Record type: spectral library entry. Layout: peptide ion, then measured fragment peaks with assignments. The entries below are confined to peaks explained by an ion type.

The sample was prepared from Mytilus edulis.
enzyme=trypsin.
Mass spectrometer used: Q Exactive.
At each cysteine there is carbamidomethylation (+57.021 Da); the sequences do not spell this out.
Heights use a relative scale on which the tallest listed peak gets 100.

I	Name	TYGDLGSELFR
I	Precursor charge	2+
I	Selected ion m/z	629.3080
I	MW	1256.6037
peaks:
102.055 | 13 <imm. E>
112.087 | 4 <imm. R-NH3>
120.080 | 64 <imm. F>
136.075 | 68 <imm. Y>
158.092 | 11 <y1-NH3>
175.118 | 37 <y1>
237.123 | 100 <a2>
265.117 | 12 <b2>
336.117 | 5 <internal YGD>
708.364 | 31 <y6>
821.449 | 35 <y7>
936.473 | 14 <y8>
993.495 | 64 <y9>
Reliability: 99%

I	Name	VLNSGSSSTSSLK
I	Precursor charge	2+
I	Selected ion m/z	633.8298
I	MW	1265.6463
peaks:
129.102 | 36 <y1-H2O>
130.086 | 13 <y1-NH3>
147.113 | 24 <y1>
174.087 | 8 <internal NS-CO>
184.070 | 2 <internal NS-H2O>
185.164 | 100 <a2>
202.081 | 17 <internal NS>
213.159 | 41 <b2>
228.133 | 14 <internal LN>
260.197 | 2 <y2>
327.202 | 10 <b3>
347.228 | 12 <y3>
414.229 | 2 <b4>
434.262 | 12 <y4>
461.724 | 6 <y10-H2O++>
518.750 | 8 <y11-H2O++>
519.245 | 7 <y11-NH3++>
535.308 | 12 <y5>
622.342 | 11 <y6>
709.374 | 25 <y7>
778.390 | 3 <y8-H2O>
796.409 | 21 <y8>
835.416 | 3 <y9-H2O>
853.424 | 52 <y9>
922.443 | 8 <y10-H2O>
940.458 | 49 <y10>
1036.491 | 13 <y11-H2O>
1037.474 | 22 <y11-NH3>
1054.498 | 77 <y11>
1150.561 | 3 <y12-NH3>
Reliability: 99%

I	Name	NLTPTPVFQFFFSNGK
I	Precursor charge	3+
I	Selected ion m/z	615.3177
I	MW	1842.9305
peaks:
129.102 | 35 <y1-H2O>
147.113 | 25 <y1>
169.133 | 59 <internal PV-CO>
171.112 | 35 <internal TP-CO>
181.096 | 14 <internal TP-H2O>
197.128 | 52 <internal PV>
199.107 | 17 <internal TP>
200.139 | 65 <a2>
204.133 | 46 <y2>
211.107 | 36 <b2-NH3>
228.135 | 58 <b2>
267.147 | 39 <internal FF-CO>
276.133 | 44 <internal FQ>
295.142 | 33 <internal FF>
301.150 | 13 <y3-NH3>
318.176 | 37 <y3>
329.181 | 43 <b3>
387.198 | 10 <y4-H2O>
388.182 | 17 <y4-NH3>
395.227 | 42 <internal PTPV>
405.208 | 68 <y4>
509.266 | 13 <b5-H2O>
535.251 | 15 <y5-NH3>
552.277 | 100 <y5>
699.348 | 90 <y6>
705.394 | 17 <b7-H2O>
706.380 | 12 <b7-NH3>
829.387 | 13 <y7-NH3>
846.412 | 87 <y7>
1121.535 | 30 <y9>
Reliability: 99%

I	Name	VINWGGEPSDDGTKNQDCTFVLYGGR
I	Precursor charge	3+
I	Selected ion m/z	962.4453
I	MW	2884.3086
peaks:
213.159 | 18 <b2>
228.133 | 18 <internal IN>
272.133 | 6 <y3-NH3>
289.160 | 29 <y3>
327.201 | 45 <b3>
452.224 | 41 <y4>
565.307 | 53 <y5>
664.372 | 13 <y6>
811.435 | 17 <y7>
858.411 | 11 <y15++>
1055.469 | 14 <b10>
1056.470 | 16 <y19-H2O++>
1065.483 | 100 <y19++>
1072.521 | 65 <y9>
1121.488 | 13 <y20-NH3++>
1187.036 | 67 <y22++>
1280.059 | 13 <y23++>
1315.598 | 31 <y11>
1429.658 | 60 <y12>
Reliability: 99%